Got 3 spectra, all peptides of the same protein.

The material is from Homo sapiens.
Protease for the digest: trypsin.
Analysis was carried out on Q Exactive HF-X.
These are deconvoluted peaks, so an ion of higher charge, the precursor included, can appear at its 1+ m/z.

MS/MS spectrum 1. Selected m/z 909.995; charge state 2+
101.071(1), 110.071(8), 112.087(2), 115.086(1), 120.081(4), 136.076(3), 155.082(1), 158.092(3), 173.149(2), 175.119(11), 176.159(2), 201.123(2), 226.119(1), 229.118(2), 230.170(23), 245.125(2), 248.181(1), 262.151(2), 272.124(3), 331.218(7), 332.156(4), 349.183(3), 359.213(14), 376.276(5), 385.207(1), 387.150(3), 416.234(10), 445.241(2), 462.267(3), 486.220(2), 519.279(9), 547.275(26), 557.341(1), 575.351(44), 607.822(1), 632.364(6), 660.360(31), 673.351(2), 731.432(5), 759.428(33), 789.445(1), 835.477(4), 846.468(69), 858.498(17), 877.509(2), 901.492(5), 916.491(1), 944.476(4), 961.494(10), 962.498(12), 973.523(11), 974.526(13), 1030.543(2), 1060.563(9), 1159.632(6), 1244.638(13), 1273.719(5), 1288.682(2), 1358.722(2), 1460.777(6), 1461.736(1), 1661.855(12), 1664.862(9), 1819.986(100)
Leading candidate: [TMT6plex]-EGMLVVN[Deamidated]GVDLLSSR
Confidence: 99%
Interpreted peaks: 112.09 -> immonium R-NH3; 158.09 -> y1-NH3; 175.12 -> y1; 201.12 -> internal LS; 229.12 -> internal DL; 230.17 -> tag ion; 245.13 -> y2-NH3; 262.15 -> y2; 272.12 -> internal VN[Deamidated]G; 331.22 -> a1; 332.16 -> y3-NH3; 349.18 -> y3; 359.21 -> b1; 385.21 -> internal GVDL; 387.15 -> internal N[Deamidated]GVD; 416.23 -> b2; 445.24 -> y4-NH3; 462.27 -> y4; 519.28 -> a3; 547.28 -> b3; 557.34 -> y5-H2O; 575.35 -> y5; 632.36 -> a4; 660.36 -> b4; 673.35 -> y6-NH3; 731.43 -> a5; 759.43 -> b5; 789.45 -> y7; 846.47 -> y8; 858.50 -> b6; 944.48 -> y9-NH3; 961.49 -> y9; 973.52 -> b7; 974.53 -> b7 M+1; 1030.54 -> b8; 1060.56 -> y10; 1159.63 -> y11; 1244.64 -> b10; 1460.78 -> y14

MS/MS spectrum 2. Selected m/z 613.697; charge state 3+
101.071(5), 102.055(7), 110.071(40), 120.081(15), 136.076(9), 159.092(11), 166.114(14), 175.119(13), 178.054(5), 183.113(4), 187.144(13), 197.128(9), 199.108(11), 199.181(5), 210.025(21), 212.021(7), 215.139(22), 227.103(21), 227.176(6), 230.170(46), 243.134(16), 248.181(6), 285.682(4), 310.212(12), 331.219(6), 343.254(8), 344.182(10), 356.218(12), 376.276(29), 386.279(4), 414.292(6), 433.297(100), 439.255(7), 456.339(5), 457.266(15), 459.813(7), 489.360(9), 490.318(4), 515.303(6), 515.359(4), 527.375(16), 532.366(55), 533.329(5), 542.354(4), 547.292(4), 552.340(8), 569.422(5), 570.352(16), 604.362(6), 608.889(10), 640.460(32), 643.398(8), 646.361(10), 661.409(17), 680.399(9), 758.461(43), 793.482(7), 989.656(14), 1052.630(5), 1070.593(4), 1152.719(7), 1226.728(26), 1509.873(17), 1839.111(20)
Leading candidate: ITLELLIGNNPEVGK[TMT6plex]
Confidence: 99%
Interpreted peaks: 102.06 -> immonium E; 187.14 -> a2; 197.13 -> b2-H2O; 215.14 -> b2; 230.17 -> tag ion; 310.21 -> b3-H2O; 344.18 -> internal TLE; 356.22 -> internal LEL; 376.28 -> y1; 433.30 -> y2; 439.26 -> b4-H2O; 457.27 -> b4; 532.37 -> y3; 542.35 -> a5; 552.34 -> b5-H2O; 570.35 -> b5; 643.40 -> y4-H2O; 661.41 -> y4; 758.46 -> y5

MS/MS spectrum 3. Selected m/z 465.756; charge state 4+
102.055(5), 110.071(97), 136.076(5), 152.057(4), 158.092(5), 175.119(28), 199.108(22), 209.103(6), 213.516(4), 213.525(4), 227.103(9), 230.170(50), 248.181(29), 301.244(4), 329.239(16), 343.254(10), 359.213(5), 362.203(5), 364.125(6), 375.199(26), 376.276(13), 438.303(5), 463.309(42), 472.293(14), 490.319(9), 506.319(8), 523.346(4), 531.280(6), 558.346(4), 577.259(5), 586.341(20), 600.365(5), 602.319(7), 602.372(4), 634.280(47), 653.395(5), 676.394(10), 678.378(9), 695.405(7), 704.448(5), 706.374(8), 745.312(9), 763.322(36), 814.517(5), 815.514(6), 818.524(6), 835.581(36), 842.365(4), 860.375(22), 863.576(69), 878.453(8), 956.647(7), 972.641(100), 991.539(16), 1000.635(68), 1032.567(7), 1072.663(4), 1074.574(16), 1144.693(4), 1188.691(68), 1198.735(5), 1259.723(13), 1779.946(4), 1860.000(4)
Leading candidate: [TMT6plex]-LYK[TMT6plex]HPEGSDAER
Confidence: 99%
Interpreted peaks: 102.06 -> immonium E; 110.07 -> immonium H; 136.08 -> immonium Y; 158.09 -> y1-NH3; 175.12 -> y1; 199.11 -> internal PE-CO; 227.10 -> internal PE; 230.17 -> tag ion; 343.25 -> b1; 375.20 -> y3; 506.32 -> b2; 577.26 -> y5; 634.28 -> y6; 745.31 -> y7-H2O; 763.32 -> y7; 835.58 -> a3; 842.37 -> y8-H2O; 860.38 -> y8; 863.58 -> b3; 972.64 -> a4; 1000.64 -> b4; 1860.00 -> parent

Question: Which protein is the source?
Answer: Protein-glutamine gamma-glutamyltransferase K (TGM1, P22735).

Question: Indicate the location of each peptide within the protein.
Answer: EGMLVVNGVDLLSSR (107-121), ITLELLIGNNPEVGK (163-177), LYKHPEGSDAER (543-554).

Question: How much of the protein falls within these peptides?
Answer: They account for 42 of the protein's 817 residues (5%).